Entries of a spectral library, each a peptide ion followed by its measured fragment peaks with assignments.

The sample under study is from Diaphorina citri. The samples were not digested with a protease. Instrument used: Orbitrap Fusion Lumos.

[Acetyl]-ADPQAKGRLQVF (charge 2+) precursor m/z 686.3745
101.071 ... 76 <imm(Q)>
102.055 ... 104
110.071 ... 200
114.055 ... 57 <b1>
115.086 ... 119
120.081 ... 151 <imm(F)>
122.082 ... 48
126.055 ... 104
129.066 ... 48
129.102 ... 731
136.076 ... 258
138.056 ... 56
144.065 ... 65
166.087 ... 46 <y1>
169.098 ... 47
169.134 ... 62
171.114 ... 57
183.150 ... 56
185.093 ... 60
186.075 ... 62
192.065 ... 73
197.130 ... 47
198.122 ... 69
199.108 ... 65
204.088 ... 56
213.088 ... 56
226.118 ... 376
227.104 ... 60
240.134 ... 74
244.213 ... 72
265.156 ... 53 <y2>
294.059 ... 70
297.155 ... 98 <PQA internal>
326.138 ... 46 <b3>
440.262 ... 204
454.198 ... 47 <b4>
459.254 ... 58
475.799 ... 112
489.796 ... 165
514.809 ... 54
515.299 ... 81 <y9-NH3++>
549.837 ... 55
550.330 ... 57
554.298 ... 104 <b10++>
554.812 ... 176
563.825 ... 82 <y10-NH3++>
572.335 ... 999 <y10++>
583.242 ... 58
589.835 ... 73
592.363 ... 60
592.866 ... 69
593.224 ... 52
629.847 ... 74 <y11++>
658.329 ... 62
668.333 ... 67
669.316 ... 54
677.345 ... 66
677.875 ... 59
719.420 ... 229 <y6>
831.449 ... 48
847.520 ... 207 <y7>
918.551 ... 323 <y8>
1046.610 ... 78 <y9>
1143.669 ... 55 <y10>
Posterior probability: 0.99

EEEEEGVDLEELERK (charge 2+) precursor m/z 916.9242
102.055 ... 380 <a1>
110.071 ... 611
120.081 ... 127
126.055 ... 158
129.102 ... 787 <y1-H2O>
136.076 ... 144
138.055 ... 150
144.066 ... 104
178.213 ... 99
184.074 ... 144
186.077 ... 93
187.072 ... 100 <EG internal>
195.078 ... 112
201.123 ... 341 <DL-CO internal>
204.088 ... 112
213.087 ... 242
222.101 ... 81
226.154 ... 157
227.104 ... 82
229.120 ... 144 <DL internal>
231.099 ... 437 <a2>
231.124 ... 101
240.135 ... 97
241.081 ... 999 <b2-H2O>
244.129 ... 244
244.214 ... 93
259.092 ... 892 <b2>
283.178 ... 90
303.213 ... 257 <y2>
309.182 ... 152
316.116 ... 136 <EEG internal>
342.133 ... 135
352.114 ... 263
370.123 ... 522 <b3-H2O>
388.135 ... 299 <b3>
427.149 ... 104
432.259 ... 116 <y3>
463.151 ... 77
481.160 ... 80
499.160 ... 150 <b4-H2O>
517.178 ... 82 <b4>
545.342 ... 232 <y4>
603.756 ... 109
640.388 ... 233
674.380 ... 367 <y5>
723.362 ... 72 <y12++>
787.897 ... 105
788.410 ... 278
789.427 ... 89
803.421 ... 400 <y6>
804.437 ... 97
899.518 ... 90
903.445 ... 182
907.929 ... 117 <precursor-H2O++>
908.434 ... 144 <precursor-H2O++ isotope>
1004.511 ... 119
1031.537 ... 952 <y8>
1059.554 ... 116
1130.615 ... 228 <y9>
1187.621 ... 850 <y10>
1298.683 ... 107 <y11-H2O>
1316.672 ... 331 <y11>
1445.708 ... 196 <y12>
1574.770 ... 84 <y13>
Posterior probability: 0.99

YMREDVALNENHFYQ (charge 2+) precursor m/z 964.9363
102.055 ... 22 <imm(E)>
110.072 ... 373 <imm(H)>
120.081 ... 176 <imm(F)>
126.055 ... 111
129.102 ... 252
136.076 ... 96 <imm(Y)>
138.055 ... 91
144.066 ... 87
147.077 ... 48 <y1>
168.066 ... 38
169.097 ... 38
178.239 ... 21
186.076 ... 98
199.107 ... 19
204.087 ... 67
224.114 ... 34
226.119 ... 18
226.156 ... 20
235.119 ... 19
240.134 ... 41
241.081 ... 19
244.214 ... 23
252.109 ... 40
283.144 ... 22
285.135 ... 40
309.181 ... 999
310.144 ... 35 <y2>
314.136 ... 38
337.146 ... 17
347.128 ... 55
349.018 ... 70
365.136 ... 22
366.140 ... 37
401.168 ... 39
514.250 ... 18
603.299 ... 93
637.293 ... 73
638.294 ... 125
655.303 ... 141
656.306 ... 260
695.282 ... 74 <b5>
714.324 ... 117
715.346 ... 36
722.839 ... 96
728.324 ... 40 <b12-NH3++>
736.834 ... 129 <b12++>
766.366 ... 18
787.859 ... 57
794.348 ... 46 <b6>
796.366 ... 70
801.851 ... 18 <b13-NH3++>
810.371 ... 54 <b13++>
865.394 ... 76 <b7>
932.587 ... 112
933.575 ... 46
946.565 ... 40
950.503 ... 29
978.473 ... 86 <b8>
1092.516 ... 55 <b9>
1193.553 ... 21
1221.569 ... 74 <b10>
1238.580 ... 17
1307.602 ... 42 <a11>
1335.609 ... 229 <b11>
Posterior probability: 0.99

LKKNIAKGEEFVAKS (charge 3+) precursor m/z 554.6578
102.055 ... 54 <imm(E)>
110.072 ... 67
116.071 ... 16
120.081 ... 50 <imm(F)>
122.082 ... 34
126.056 ... 52
129.102 ... 999
136.076 ... 72
138.056 ... 39
143.119 ... 16
144.067 ... 17
156.077 ... 16
171.114 ... 18
186.077 ... 44
192.067 ... 57
197.165 ... 17
200.140 ... 149
204.087 ... 63
208.073 ... 18
225.099 ... 105
228.136 ... 16
234.145 ... 75 <y2>
240.136 ... 17
241.083 ... 18
242.187 ... 75 <b2>
245.077 ... 21
296.138 ... 47
305.185 ... 43 <y3>
398.777 ... 45 <b7++>
401.299 ... 32
516.966 ... 42 <y14+++>
525.652 ... 18
533.288 ... 16 <y10++>
545.287 ... 19
548.372 ... 50
548.655 ... 16 <precursor-H2O+++>
549.790 ... 66
550.301 ... 55
550.543 ... 17
556.337 ... 19 <b10++>
556.831 ... 17
615.871 ... 35
629.862 ... 101 <b11++>
633.806 ... 17
646.852 ... 54 <y12++>
658.376 ... 18
658.875 ... 19
665.393 ... 68
668.449 ... 40 <b6>
677.421 ... 17
679.398 ... 103 <b12++>
683.343 ... 35
690.031 ... 20
700.921 ... 18
701.900 ... 19 <y13-H2O++>
710.897 ... 175 <y13++>
714.917 ... 93 <b13++>
718.864 ... 52
728.374 ... 18
761.390 ... 18
774.936 ... 18 <y14++>
775.449 ... 16
828.396 ... 30
866.431 ... 58 <y8>
Posterior probability: 0.99